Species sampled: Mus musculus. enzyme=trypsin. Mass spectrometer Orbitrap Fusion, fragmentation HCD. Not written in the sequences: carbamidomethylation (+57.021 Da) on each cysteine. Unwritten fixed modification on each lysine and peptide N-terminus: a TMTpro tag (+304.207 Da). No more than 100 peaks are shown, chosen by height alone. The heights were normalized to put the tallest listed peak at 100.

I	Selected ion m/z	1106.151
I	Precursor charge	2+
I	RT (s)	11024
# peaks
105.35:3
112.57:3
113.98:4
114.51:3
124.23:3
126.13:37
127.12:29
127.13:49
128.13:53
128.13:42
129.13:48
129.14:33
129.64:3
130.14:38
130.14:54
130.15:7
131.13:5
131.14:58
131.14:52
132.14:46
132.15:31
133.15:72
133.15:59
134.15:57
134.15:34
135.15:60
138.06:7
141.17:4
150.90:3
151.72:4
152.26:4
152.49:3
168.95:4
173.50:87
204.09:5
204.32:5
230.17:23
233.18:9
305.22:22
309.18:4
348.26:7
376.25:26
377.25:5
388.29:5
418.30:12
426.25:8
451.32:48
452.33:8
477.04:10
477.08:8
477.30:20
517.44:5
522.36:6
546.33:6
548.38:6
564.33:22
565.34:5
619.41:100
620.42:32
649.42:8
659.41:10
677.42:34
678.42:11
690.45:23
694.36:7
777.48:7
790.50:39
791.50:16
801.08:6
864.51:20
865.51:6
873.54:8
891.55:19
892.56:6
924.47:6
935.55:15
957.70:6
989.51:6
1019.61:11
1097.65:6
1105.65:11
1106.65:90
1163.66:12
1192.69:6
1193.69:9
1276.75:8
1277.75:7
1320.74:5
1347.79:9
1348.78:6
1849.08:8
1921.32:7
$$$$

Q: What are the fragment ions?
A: 451.32 -> y1 +K, 522.36 -> y2 +A, 619.41 -> y3 +P, 690.45 -> y4 +A, 777.48 -> y5 +S, 864.51 -> y6 +S, 935.55 -> y7 +A, 1192.69 -> y10 +SGL, 1320.74 -> y11 +Q, 376.25 -> b1 +A, 477.30 -> b2 +T, 564.33 -> b3 +S, 677.42 -> b4 +L, 790.50 -> b5 +L, 891.55 -> b6 +T, 1019.61 -> b7 +Q, 1163.66 -> b9 +SG, 1276.75 -> b10 +L, 1347.79 -> b11 +A, 546.33 -> b3-H2O, 659.41 -> b4-H2O, 873.54 -> b6-H2O, 348.26 -> a1, 649.42 -> a4, 305.22 -> whole tag, 126.13 -> reporter ion, 127.12 -> reporter ion, 127.13 -> reporter ion, 128.13 -> reporter ion, 128.13 -> reporter ion, 129.13 -> reporter ion, 129.14 -> reporter ion, 130.14 -> reporter ion, 130.14 -> reporter ion, 130.15 -> reporter ion, 131.13 -> reporter ion, 131.14 -> reporter ion, 131.14 -> reporter ion, 132.14 -> reporter ion, 132.15 -> reporter ion, 133.15 -> reporter ion, 133.15 -> reporter ion, 134.15 -> reporter ion, 134.15 -> reporter ion, 135.15 -> reporter ion, 377.25 -> b1 13C, 452.33 -> y1 13C, 565.34 -> b3 13C, 620.42 -> y3 13C, 678.42 -> b4 13C, 791.50 -> b5 13C, 865.51 -> y6 13C, 892.56 -> b6 13C, 1193.69 -> y10 13C, 1277.75 -> b10 13C

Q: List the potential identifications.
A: ATSLLTQSGLASSAPAK, secure, 99%